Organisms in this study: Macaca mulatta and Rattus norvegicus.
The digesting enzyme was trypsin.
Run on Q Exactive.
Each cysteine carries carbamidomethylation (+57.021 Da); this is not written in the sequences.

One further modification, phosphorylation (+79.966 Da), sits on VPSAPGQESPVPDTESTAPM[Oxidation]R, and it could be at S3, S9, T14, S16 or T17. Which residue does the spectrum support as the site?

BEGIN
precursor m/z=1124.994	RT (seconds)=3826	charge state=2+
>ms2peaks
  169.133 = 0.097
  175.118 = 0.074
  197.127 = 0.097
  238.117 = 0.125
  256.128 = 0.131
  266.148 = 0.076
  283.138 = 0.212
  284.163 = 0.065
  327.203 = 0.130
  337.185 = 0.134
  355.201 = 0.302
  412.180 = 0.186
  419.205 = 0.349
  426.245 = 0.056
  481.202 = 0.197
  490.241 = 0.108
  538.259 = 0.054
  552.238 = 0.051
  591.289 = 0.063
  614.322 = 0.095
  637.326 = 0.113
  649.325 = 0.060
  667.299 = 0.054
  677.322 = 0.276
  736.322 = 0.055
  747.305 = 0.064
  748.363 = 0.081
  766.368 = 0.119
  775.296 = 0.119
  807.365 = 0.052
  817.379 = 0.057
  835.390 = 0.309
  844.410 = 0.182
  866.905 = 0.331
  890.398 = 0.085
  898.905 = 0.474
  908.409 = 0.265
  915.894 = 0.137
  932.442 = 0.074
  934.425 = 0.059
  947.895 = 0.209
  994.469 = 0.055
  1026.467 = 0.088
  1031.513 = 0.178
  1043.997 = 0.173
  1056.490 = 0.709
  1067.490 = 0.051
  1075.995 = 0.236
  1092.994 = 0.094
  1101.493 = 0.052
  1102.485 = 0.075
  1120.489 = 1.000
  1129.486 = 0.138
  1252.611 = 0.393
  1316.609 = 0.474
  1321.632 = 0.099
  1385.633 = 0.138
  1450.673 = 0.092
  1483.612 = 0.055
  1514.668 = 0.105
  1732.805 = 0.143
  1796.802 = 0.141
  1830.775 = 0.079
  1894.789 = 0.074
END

For y8 at 908.409, y10 at 1120.489 and y12 at 1316.609, S9 gives a match and placement on T14 gives none. b4 at 355.201, b8 at 766.368 and y17^2 at 947.895: consistent with S9, not with S3. The ion evidence from y8 at 908.409, y10 at 1120.489 and y12 at 1316.609 matches a modified S9 and not a modification on S16. The peptide is VPSAPGQES[Phospho]PVPDTESTAPM[Oxidation]R, with the modification on S9.

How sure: almost certain, 99%
Assigned peaks: a2 at 169.133, y1 at 175.118, b2 at 197.127, int PSA-H2O at 238.117, int PSA at 256.128, b3-H2O at 266.148, int PGQ at 283.138, b3 at 284.163, a4 at 327.203, b4-H2O at 337.185, b4 at 355.201, int PGQE at 412.180, y3 at 419.205, y4-CH4SO at 426.245, y4 at 490.241, int PSAPGQ at 538.259, y10-NH3^2 at 552.238, y5 at 591.289, y6-CH4SO at 614.322, b7 at 637.326, b8-H2O at 748.363, b8 at 766.368, y7 at 807.365, b9-H3PO4 at 835.390, y8-CH4SO at 844.410, y8-H2O at 890.398, y17-H3PO4^2 at 898.905, y8 at 908.409, y17-CH4SO^2 at 915.894, b10-H3PO4 at 932.442, y18-H3PO4^2 at 934.425, y17^2 at 947.895, y20-H3PO4^2 at 1026.467, b11-H3PO4 at 1031.513, y10-CH4SO at 1056.490, prec-H3PO4^2 at 1075.995, prec-CH4SO^2 at 1092.994, a11 at 1101.493, y10-H2O at 1102.485, y10 at 1120.489, b11 at 1129.486, y12-CH4SO at 1252.611, y12 at 1316.609, y13-H3PO4 at 1385.633, y13 at 1483.612, y14-H3PO4 at 1514.668, b18-H3PO4 at 1732.805, y17-H3PO4 at 1796.802, b18 at 1830.775, y17 at 1894.789